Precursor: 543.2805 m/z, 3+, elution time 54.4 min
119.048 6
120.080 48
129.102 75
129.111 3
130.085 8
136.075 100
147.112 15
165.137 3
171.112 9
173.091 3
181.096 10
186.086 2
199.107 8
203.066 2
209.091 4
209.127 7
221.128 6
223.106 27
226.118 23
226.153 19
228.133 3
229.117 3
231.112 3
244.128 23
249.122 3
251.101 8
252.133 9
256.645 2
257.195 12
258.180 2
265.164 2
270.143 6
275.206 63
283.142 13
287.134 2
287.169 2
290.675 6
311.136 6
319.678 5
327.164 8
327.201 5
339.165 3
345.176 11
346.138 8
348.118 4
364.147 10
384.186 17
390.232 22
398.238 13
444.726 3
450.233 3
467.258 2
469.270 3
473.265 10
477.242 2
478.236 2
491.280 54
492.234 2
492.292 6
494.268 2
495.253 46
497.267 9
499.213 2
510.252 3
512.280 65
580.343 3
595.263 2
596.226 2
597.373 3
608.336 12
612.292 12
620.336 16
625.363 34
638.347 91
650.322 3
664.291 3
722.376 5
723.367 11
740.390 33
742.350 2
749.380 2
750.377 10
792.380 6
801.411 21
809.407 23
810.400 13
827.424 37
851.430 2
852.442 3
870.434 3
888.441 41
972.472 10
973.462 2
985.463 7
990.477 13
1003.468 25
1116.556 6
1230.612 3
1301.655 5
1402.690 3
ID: KPTANLDSYFTDKK - near certain, 99%
Mods: none; Theoretical neutral mass: 1626.8253 Da; Precursor error: -3.5 ppm; Intensity explained: 91%; Cleavages seen: 13 of 13; Observed mass: 1626.820 Da
Marked peaks: 120.080 imm F; 129.102 y(1)-H2O; 130.085 y(1)-NH3; 136.075 imm Y; 147.112 y(1); 171.112 internal PT-CO; 173.091 internal TA; 181.096 internal PT-H2O; 186.086 internal AN; 199.107 internal PT; 203.066 internal DS; 209.127 b(2)-NH3; 221.128 internal FT-CO; 223.106 internal SY-CO; 226.153 b(2); 228.133 internal NL; 229.117 internal LD; 231.112 internal FT-H2O; 244.128 internal DK; 249.122 internal FT; 251.101 internal SY; 252.133 internal PTA-H2O; 256.645 b(5)++; 257.195 y(2)-H2O; 258.180 y(2)-NH3; 270.143 internal PTA; 275.206 y(2); 283.142 internal YF-CO; 287.134 internal TAN; 311.136 internal YF; 319.678 y(5)++; 327.164 internal TDK-H2O; 327.201 b(3); 345.176 internal TDK; 346.138 internal FTD-H2O; 364.147 internal FTD; 384.186 internal PTAN; 390.232 y(3); 398.238 b(4); 444.726 y(7)++; 473.265 y(4)-H2O; 491.280 y(4); 494.268 b(5)-H2O; 495.253 b(5)-NH3; 497.267 internal PTANL; 499.213 internal SYFT; 512.280 b(5); 597.373 a(6); 608.336 b(6)-NH3; 612.292 internal PTANLD; 620.336 y(5)-H2O; 625.363 b(6); 638.347 y(5); 722.376 b(7)-H2O; 723.367 b(7)-NH3; 740.390 b(7); 750.377 y(13)++; 801.411 y(6); 809.407 b(8)-H2O; 810.400 b(8)-NH3; 827.424 b(8); 870.434 y(7)-H2O; 888.441 y(7); 972.472 b(9)-H2O; 973.462 b(9)-NH3; 985.463 y(8)-H2O; 990.477 b(9); 1003.468 y(8); 1116.556 y(9); 1402.690 y(12)

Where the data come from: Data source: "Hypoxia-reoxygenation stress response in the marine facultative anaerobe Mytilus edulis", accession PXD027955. Origin (species): Mytilus edulis. The sample: material: digestive gland mitochondria; extract: phosphoprotein enrichment; treatment: normoxic control. Cleaved with trypsin. For these measurements the instrument was Q Exactive.